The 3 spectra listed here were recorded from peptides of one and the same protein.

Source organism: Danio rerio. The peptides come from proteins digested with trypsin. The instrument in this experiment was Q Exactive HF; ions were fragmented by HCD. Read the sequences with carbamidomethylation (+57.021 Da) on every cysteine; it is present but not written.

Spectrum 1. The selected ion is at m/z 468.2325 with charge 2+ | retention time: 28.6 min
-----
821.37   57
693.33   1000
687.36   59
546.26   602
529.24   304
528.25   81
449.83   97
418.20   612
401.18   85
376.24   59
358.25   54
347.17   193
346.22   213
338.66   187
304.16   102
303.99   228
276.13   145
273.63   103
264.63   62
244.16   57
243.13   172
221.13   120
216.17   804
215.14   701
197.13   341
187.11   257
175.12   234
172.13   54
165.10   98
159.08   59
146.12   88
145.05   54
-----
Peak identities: [(693.33, "y5"), (215.14, "a2"), (418.20, "y3"), (546.26, "y4"), (529.24, "y4-NH3"), (175.12, "y1"), (347.17, "y5++"), (338.66, "y5-NH3++"), (243.13, "b2"), (276.13, "int(FQ)"), (273.63, "y4++"), (304.16, "y2"), (401.18, "y3-NH3"), (528.25, "y4-H2O"), (264.63, "y4-H2O++")]
Possible sequences:
#1 EIFQNER (confident)

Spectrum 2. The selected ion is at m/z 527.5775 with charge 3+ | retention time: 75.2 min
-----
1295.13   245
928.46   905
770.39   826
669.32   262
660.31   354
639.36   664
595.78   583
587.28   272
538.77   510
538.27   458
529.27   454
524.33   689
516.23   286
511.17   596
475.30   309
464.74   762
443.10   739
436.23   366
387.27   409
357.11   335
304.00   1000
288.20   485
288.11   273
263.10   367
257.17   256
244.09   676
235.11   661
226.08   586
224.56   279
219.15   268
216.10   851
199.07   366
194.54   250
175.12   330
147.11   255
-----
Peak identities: [(928.46, "y8"), (216.10, "a2"), (770.39, "y6"), (464.74, "y8++"), (524.33, "y4"), (244.09, "b2"), (639.36, "y5"), (235.11, "int(FD-CO)"), (226.08, "b2-H2O"), (595.78, "y10++"), (538.77, "y9++ iso1"), (288.20, "y2"), (538.27, "y9++"), (529.27, "y9-H2O++"), (387.27, "y3"), (263.10, "int(FD)"), (436.23, "y7++"), (660.31, "y11-H2O++"), (175.12, "y1"), (669.32, "y11++")]
Possible sequences:
#1 NEFDFGTMDHVIR (confident)

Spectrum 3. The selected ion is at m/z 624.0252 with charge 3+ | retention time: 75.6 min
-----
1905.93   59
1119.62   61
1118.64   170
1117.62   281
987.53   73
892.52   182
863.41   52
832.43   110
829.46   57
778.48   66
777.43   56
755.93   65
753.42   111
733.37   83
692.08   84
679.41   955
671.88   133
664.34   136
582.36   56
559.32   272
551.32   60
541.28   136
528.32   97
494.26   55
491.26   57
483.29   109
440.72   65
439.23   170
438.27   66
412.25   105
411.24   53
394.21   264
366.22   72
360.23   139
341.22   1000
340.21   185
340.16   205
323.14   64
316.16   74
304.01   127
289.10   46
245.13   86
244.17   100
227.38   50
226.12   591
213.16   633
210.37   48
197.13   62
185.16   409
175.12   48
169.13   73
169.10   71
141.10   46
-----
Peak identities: [(341.22, "y3"), (679.41, "y7"), (213.16, "b2"), (226.12, "int(PQ)"), (185.16, "a2"), (1117.62, "y11"), (559.32, "y11++"), (394.21, "int(PAPQ)"), (340.16, "int(PQN)"), (340.21, "y7++"), (892.52, "y9"), (439.23, "int(PQNV)"), (360.23, "b3"), (664.34, "int(PQPQNV)"), (671.88, "y13++"), (753.42, "b7"), (483.29, "y5"), (412.25, "y4"), (244.17, "y2"), (528.32, "b5"), (316.16, "int(FPA)"), (169.13, "int(VP-CO)"), (169.10, "int(PA)"), (778.48, "y8"), (755.93, "y15++"), (197.13, "int(VP)"), (829.46, "y16++"), (582.36, "y6"), (141.10, "int(PA-CO)")]
Possible sequences:
#1 VLFPAPQPQNVPVAAPPK (confident)

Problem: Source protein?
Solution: NAD(P) transhydrogenase, mitochondrial isoform X1 (nnt, A0AC58I8H8).

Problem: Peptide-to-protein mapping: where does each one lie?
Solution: EIFQNER (60-66), NEFDFGTMDHVIR (408-420), VLFPAPQPQNVPVAAPPK (430-447).

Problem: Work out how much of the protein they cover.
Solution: Of 1079 residues, they cover 38 (4%).